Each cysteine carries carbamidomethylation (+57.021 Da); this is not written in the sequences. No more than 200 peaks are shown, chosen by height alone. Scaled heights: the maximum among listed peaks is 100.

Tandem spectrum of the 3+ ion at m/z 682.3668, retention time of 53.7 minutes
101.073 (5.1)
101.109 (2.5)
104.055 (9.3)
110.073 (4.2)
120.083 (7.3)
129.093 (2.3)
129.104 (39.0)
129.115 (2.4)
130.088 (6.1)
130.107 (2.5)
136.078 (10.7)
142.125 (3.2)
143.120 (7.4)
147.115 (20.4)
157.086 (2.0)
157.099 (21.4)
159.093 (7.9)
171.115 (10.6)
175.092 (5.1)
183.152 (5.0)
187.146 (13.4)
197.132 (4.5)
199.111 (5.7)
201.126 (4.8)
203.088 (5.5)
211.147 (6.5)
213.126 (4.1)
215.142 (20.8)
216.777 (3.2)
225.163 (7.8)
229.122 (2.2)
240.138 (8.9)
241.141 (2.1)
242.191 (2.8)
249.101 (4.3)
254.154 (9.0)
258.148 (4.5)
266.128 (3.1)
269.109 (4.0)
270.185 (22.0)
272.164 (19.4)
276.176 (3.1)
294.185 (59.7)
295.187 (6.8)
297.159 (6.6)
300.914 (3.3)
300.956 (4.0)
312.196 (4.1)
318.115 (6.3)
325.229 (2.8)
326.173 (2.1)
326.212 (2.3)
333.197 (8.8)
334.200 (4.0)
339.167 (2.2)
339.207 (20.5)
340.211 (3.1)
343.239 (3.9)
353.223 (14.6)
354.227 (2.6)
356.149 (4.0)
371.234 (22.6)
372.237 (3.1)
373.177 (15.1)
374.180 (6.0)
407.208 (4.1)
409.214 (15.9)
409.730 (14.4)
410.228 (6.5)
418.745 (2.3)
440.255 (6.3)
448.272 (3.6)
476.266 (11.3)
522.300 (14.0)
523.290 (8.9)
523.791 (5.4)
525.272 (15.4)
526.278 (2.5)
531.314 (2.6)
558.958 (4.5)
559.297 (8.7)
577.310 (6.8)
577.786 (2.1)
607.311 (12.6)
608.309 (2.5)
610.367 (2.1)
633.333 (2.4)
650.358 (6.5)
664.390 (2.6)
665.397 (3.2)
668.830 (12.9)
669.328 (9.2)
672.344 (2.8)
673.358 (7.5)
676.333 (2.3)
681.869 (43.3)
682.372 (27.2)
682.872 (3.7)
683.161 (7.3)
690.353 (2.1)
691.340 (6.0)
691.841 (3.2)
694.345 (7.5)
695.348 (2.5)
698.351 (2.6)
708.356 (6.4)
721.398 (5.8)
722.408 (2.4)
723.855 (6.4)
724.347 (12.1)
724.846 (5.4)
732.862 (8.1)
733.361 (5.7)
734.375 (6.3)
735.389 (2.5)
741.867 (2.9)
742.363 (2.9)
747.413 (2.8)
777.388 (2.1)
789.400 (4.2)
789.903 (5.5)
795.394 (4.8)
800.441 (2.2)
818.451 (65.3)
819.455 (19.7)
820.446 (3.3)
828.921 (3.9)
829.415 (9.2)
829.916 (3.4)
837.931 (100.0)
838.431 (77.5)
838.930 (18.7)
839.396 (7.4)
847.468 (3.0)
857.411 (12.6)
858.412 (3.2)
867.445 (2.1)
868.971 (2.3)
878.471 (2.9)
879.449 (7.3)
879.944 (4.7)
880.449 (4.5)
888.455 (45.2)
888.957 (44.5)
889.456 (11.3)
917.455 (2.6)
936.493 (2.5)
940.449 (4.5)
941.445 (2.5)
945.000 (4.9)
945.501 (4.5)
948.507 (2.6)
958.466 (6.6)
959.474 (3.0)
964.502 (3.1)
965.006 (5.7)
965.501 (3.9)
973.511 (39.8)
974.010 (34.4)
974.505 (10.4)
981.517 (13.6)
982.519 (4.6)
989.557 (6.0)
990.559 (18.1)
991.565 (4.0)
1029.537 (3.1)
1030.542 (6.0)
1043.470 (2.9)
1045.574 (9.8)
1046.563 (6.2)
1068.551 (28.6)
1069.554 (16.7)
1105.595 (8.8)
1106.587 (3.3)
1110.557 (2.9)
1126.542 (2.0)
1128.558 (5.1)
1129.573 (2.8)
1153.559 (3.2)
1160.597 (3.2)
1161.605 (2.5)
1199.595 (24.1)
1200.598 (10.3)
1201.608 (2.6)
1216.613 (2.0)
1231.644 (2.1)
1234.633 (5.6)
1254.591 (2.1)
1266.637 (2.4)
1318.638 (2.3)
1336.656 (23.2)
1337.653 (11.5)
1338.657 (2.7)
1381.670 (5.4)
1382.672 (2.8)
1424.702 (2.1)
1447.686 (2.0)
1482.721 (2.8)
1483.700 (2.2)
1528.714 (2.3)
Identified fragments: 147.12 y1 +K; 294.19 y2 +F; 409.21 y3 +D; 522.30 y4 +L; 650.36 y5 +Q; 721.40 y6 +A; 818.45 y7 +P; 409.73 y7(2+); 981.52 y8 +Y; 1068.55 y9 +S; 1199.60 y10 +M; 1336.66 y11 +H; 668.83 y11(2+); 732.86 y12(2+) +Q; 789.40 y13(2+) +L; 837.93 y14(2+) +P; 888.46 y15(2+) +T; 945.00 y16(2+) +I; 973.51 y17(2+) +G; 157.10 b2 +VG; 270.19 b3 +I; 371.23 b4 +T; 130.09 y1-17; 276.18 y2-18; 633.33 y5-17; 800.44 y7-18; 1318.64 y11-18; 1447.69 y12-17; 723.86 y12-18(2+); 724.35 y12-17(2+); 828.92 y14-18(2+); 829.42 y14-17(2+); 879.45 y15-18(2+); 936.49 y16-17(2+); 353.22 b4-18; 1046.56 b10-18; 867.45 b16-18(2+); 129.10 a2; 242.19 a3; 343.24 a4; 143.12 GI-28 internal; 171.12 GI internal; 183.15 PL-28 internal; 187.15 IT-28 internal; 197.13 IT-18 internal; 199.11 TP internal; 201.13 LD-28 internal; 211.15 PL internal; 215.14 IT internal; 229.12 LD internal; 254.15 GIT-18 internal; 266.13 QH internal; 269.11 HM internal; 272.16 GIT internal; 297.16 PAQ internal; 312.20 ITP internal; 339.21 PLQ internal; 440.26 TPLQ internal; 476.27 PLQH internal; 525.27 PAQLD internal; 607.31 PLQHM internal; 672.34 PAQLDF internal; 694.35 PLQHMS internal; 101.07 Imm-Q; 101.11 Imm-K; 104.06 Imm-M; 110.07 Imm-H; 120.08 Imm-F; 136.08 Imm-Y; 130.11 a2 13C; 295.19 y2 13C; 340.21 PLQ internal 13C; 354.23 b4-18 13C; 372.24 b4 13C; 410.23 y7(2+) 13C; 526.28 PAQLD internal 13C; 669.33 y11(2+) 13C; 695.35 PLQHMS internal 13C; 722.41 y6 13C; 724.85 y12-17(2+) 13C; 733.36 y12(2+) 13C; 789.90 y13(2+) 13C; 819.46 y7 13C; 829.92 y14-17(2+) 13C; 838.43 y14(2+) 13C; 838.93 y14(2+) 13C2; 879.94 y15-18(2+) 13C; 880.45 y15-18(2+) 13C2; 888.96 y15(2+) 13C; 889.46 y15(2+) 13C2; 945.50 y16(2+) 13C; 974.01 y17(2+) 13C; 974.51 y17(2+) 13C2; 982.52 y8 13C; 1069.55 y9 13C; 1200.60 y10 13C; 1201.61 y10 13C2; 1337.65 y11 13C; 1338.66 y11 13C2
Proposed peptides:
* VGITPLQHMSYPAQLDFK: 0.99
Modified residues: none
Elemental formula: C94H145N23O26S
Calculated mass: 2044.0452 Da
Bonds covered: 17 of 17
Observed mass: 2044.079 Da
Likely co-fragmented peptide: KEDPIDFALWK [z=2] - 258.15 b2; 333.20 y2; 373.18 b3; 664.39 y5; 989.56 y8; 1029.54 b9

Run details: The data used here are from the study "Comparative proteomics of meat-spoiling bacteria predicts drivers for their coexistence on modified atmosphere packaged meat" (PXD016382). The sample: material: bacterial cells; medium: meat simulation medium; time: exponential growth phase. Cleavage enzyme: trypsin. Spectra were recorded on Q Exactive HF-X using HCD fragmentation.